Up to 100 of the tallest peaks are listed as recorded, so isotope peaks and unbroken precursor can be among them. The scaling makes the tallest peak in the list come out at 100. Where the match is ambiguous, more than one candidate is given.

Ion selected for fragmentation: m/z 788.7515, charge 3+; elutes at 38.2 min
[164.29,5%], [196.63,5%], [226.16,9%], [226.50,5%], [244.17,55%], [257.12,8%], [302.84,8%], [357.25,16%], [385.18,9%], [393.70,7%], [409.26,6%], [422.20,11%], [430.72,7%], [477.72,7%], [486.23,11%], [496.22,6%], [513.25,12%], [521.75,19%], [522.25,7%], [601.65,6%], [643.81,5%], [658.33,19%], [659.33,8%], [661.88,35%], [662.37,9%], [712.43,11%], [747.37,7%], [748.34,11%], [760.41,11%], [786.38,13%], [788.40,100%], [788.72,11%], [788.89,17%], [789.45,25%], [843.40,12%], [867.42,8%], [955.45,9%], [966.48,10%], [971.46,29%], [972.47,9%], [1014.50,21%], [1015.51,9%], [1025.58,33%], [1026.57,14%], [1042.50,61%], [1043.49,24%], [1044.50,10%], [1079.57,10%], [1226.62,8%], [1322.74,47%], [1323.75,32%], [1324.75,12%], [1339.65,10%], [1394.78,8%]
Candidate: TRNTGQQGQAPSLGQQQQVLPK
Chance of being right: 0.90
Other contenders: none found
Monoisotopic mass: 2363.2306 Da
Matched intensity: 60%
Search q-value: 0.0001
Residues the ladder does not order: T1-Q6, P11-L13, G14-Q16, Q17-V19, P21-K22
Peak annotations:
y2 244.17
y3 357.25
y6 712.43
y9 1025.58
y12 1322.74
y12++ 661.88
b6 658.33
b7 786.38
b7++ 393.70
b8 843.40
b8++ 422.20
b9 971.46
b9++ 486.23
b10 1042.50
b10++ 521.75
y2-H2O 226.16
b5-NH3 513.25
b5-NH3++ 257.12
b7-NH3++ 385.18
b9-NH3++ 477.72
a10 1014.50
b10++ M+1 522.25
b6 M+1 659.33
b9 M+1 972.47
a10 M+1 1015.51
y12 M+1 1323.75
y12 M+2 1324.75

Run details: Sampled organism(s): Mus musculus. Experimental condition: strain: NRAS-mutated mouse melanoma cells; material: cultured melanoma cells; medium: HAM F-12 with 10% fetal bovine serum; extract: anti-ARAF immunoprecipitation, on-bead tryptic digest. Protease used: trypsin. Instrument: Q Exactive HF-X; fragmentation: HCD.